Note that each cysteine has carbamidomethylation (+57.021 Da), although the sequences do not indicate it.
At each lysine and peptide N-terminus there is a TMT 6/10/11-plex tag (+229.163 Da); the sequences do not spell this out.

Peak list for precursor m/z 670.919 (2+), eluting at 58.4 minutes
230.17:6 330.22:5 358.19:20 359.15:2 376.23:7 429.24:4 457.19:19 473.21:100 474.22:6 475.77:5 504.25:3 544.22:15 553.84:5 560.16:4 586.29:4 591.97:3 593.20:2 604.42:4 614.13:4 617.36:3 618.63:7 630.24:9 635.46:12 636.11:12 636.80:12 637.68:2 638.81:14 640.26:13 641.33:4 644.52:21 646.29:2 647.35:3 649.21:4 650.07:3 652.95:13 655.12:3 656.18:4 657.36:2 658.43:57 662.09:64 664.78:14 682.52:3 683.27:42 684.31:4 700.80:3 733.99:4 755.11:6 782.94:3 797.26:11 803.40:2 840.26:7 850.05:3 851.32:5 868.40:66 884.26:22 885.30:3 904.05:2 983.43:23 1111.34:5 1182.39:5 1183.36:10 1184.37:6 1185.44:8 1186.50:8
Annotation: 376.23 y1 +K, 473.21 y2 +P, 586.29 y3 +L, 683.27 y4 +P, 797.26 y5 +N, 884.26 y6 +S, 983.43 y7 +V, 358.19 b1 +Q, 457.19 b2 +V, 544.22 b3 +S, 658.43 b4 +N, 868.40 b6 +PL, 640.26 b4-H2O, 851.32 b6-NH3, 330.22 a1, 429.24 a2, 630.24 a4, 662.09 precursor-H2O++, 474.22 y2 iso1, 684.31 y4 iso1, 885.30 y6 iso1
Proposed peptides:
1. QVSNPLPK (confidence 99%)
Theoretical neutral mass: 1339.8229 Da; Backbone bonds with an ion: 7 of 7; Precursor neutral mass: 1339.823 Da; Stretches of unproven order: none

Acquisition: The origin of the sample is Mus musculus. Digestion protease: trypsin. MS/MS fragmentation: CID. The fragment scans are low resolution (about ±0.5 m/z).